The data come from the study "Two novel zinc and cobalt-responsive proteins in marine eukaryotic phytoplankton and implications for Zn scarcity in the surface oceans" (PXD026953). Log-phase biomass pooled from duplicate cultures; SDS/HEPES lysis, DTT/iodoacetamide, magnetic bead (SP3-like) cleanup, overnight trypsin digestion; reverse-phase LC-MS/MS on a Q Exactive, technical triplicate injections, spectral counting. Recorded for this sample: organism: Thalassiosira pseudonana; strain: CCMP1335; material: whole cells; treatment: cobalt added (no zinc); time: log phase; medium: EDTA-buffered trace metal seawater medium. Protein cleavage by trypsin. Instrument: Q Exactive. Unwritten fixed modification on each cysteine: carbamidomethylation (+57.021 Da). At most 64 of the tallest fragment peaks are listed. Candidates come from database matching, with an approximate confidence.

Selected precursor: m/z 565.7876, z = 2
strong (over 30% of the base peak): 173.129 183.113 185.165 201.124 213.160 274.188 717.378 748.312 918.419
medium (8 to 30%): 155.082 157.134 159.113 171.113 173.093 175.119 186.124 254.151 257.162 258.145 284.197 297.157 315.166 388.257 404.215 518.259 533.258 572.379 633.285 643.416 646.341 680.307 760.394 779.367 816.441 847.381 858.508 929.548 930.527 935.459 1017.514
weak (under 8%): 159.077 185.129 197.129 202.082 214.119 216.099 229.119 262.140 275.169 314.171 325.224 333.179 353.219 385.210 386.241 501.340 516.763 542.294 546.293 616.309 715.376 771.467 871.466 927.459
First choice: LVAVDDEDVR
Conf.: confident
PTMs: none
Calculated mass: 1129.5615 Da
Error: -0.8 ppm
Explained intensity: 45%
Bonds covered: 7 of 9
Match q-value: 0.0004
Observed mass: 1129.561 Da
Annotated peaks: 175.119 is y1+ +R, 274.188 is y2+ +V, 518.259 is y4+ +ED, 633.285 is y5+ +D, 748.312 is y6+ +D, 847.381 is y7+ +V, 918.419 is y8+ +A, 213.160 is b2+ +LV, 284.197 is b3+ +A, 257.162 is y2-NH3+, 185.165 is a2+, 171.113 is internal VA, 385.210 is internal VAVD
Looks chimeric with: VTASQAALLQK (2+), giving 201.124 is b2+, 388.257 is y3+, 501.340 is y4+, 572.379 is y5+, 643.416 is y6+, 858.508 is y8+, 929.548 is y9+